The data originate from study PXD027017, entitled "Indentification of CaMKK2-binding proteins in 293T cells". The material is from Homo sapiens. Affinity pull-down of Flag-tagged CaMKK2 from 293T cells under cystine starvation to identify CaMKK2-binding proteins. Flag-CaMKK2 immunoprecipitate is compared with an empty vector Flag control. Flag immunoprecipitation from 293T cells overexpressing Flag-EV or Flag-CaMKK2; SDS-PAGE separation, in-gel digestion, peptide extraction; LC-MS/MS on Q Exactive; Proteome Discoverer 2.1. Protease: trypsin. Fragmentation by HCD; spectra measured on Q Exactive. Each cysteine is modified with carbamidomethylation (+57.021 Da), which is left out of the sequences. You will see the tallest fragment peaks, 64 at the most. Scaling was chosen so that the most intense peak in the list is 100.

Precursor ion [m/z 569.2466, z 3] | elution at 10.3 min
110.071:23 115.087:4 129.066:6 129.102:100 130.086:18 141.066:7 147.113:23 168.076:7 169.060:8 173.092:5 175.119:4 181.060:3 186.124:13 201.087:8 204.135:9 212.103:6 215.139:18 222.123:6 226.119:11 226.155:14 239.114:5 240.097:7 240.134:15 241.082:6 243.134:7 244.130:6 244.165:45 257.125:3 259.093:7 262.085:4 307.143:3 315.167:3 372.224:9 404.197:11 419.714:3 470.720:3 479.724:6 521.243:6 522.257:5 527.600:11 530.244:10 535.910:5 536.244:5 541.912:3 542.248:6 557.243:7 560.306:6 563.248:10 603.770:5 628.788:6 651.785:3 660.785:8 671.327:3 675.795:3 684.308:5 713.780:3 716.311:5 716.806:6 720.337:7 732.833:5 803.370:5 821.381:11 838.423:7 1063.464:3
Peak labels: 110.071 Imm-H; 129.102 y1-H2O+; 130.086 y1-NH3+; 147.113 y1+; 168.076 b2-H2O+; 169.060 b2-NH3+; 226.155 y2-H2O+; 239.114 b3-H2O+; 240.097 b3-NH3+; 244.165 y2+; 257.125 b3+; 470.720 y9-H2O++; 479.724 y9++; 521.243 y10-H2O++; 530.244 y10++; 560.306 y6+; 563.248 parent-H2O+++; 603.770 y11++; 628.788 y12-CH4SO++; 651.785 y12-H2O++; 660.785 y12++; 716.311 y13-H2O++; 716.806 y13-H2O++ isotope; 720.337 y7+; 803.370 y8-H2O+; 821.381 y8+
Putative peptide: QGAENM(+15.99)THTCASGTPK [99%]
Formula: C66H108N22O27S2; Intensity explained: 59%; Cleavages seen: 10 of 15; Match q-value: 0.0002; Species: Homo sapiens; Observed mass: 1704.718 Da; Stretches of unproven order: Q1-A3, A11-T14